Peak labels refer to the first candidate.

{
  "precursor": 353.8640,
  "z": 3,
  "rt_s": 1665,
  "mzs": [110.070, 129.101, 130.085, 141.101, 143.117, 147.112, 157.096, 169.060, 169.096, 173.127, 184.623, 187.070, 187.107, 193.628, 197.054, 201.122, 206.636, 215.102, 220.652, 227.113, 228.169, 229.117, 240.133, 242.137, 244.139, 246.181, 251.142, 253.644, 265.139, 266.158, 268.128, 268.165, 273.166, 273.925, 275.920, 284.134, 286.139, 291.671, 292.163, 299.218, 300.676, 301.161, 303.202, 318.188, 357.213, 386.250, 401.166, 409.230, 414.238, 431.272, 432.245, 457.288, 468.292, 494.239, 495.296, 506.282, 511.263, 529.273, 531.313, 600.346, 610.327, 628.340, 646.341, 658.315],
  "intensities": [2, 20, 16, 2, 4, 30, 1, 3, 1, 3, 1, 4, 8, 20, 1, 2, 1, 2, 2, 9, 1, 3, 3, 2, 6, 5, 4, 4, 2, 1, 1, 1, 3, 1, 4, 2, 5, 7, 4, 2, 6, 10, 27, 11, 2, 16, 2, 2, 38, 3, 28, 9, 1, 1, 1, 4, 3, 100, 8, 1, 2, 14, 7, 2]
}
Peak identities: 147.112 y1 +K, 246.181 y2 +V, 303.202 y3 +G, 432.245 y4 +E, 531.313 y5 +V, 266.158 y5^2+, 646.341 y6 +D, 244.139 b2 +SR, 301.161 b3 +G, 529.273 b5 +ID, 265.139 b5^2+, 628.340 b6 +V, 129.101 y1-H2O, 130.085 y1-NH3, 228.169 y2-H2O, 227.113 b2-NH3, 284.134 b3-NH3, 511.263 b5-H2O, 610.327 b6-H2O, 273.166 a3, 600.346 a6, 157.096 internal GV, 169.060 internal EG-H2O, 187.070 internal EG, 187.107 internal DV-CO, 201.122 internal ID-CO, 215.102 internal DV, 229.117 internal ID, 286.139 internal GID, 401.166 internal DVEG
Peptide: SRGIDVEGVK
Conf.: very strong
Runners-up: -
Monoisotopic mass: 1058.5720 Da | Precursor error: -1.7 ppm | Cleavages seen: 8 of 9 | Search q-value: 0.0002 | Measured neutral mass: 1058.570 Da | Order not fixed by the main ion series: S1-R2

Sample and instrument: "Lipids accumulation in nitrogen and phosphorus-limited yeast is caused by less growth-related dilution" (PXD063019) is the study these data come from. The study's record names Yarrowia lipolytica and Rhodotorula toruloides. Peptides were produced with trypsin as the protease. The method of fragmentation was HCD.